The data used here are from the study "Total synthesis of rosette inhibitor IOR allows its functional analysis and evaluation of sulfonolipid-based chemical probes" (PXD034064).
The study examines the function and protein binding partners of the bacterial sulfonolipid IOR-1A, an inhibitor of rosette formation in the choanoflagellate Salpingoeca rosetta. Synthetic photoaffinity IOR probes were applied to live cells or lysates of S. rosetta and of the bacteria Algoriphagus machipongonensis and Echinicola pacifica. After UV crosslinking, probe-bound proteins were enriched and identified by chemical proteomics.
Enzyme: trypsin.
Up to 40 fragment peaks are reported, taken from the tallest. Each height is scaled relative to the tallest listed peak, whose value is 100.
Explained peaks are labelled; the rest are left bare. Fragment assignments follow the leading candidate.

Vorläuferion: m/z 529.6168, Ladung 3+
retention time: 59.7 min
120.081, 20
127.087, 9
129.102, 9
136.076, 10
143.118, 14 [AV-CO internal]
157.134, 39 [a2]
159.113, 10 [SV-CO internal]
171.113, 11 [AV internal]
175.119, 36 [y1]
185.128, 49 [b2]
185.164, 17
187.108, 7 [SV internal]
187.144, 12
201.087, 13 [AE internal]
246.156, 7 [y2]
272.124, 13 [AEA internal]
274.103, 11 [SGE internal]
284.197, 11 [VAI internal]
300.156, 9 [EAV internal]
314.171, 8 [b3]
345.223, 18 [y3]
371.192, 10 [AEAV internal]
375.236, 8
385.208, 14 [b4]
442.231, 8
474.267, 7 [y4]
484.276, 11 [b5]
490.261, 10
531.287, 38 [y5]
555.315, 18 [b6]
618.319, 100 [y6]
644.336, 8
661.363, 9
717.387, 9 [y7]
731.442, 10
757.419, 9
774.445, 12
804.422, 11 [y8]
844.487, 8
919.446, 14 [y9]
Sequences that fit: {"LAEAVAIDSVSGEVAR": 0.99}
Molecular formula: C67H115N19O25 | Precursor error: -1.6 ppm | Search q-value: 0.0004 | Protein: CNDP dipeptidase 2 (PTSG_10206, F2UQL9) | Taxon: Salpingoeca rosetta | Stretches of unproven order: L1-A2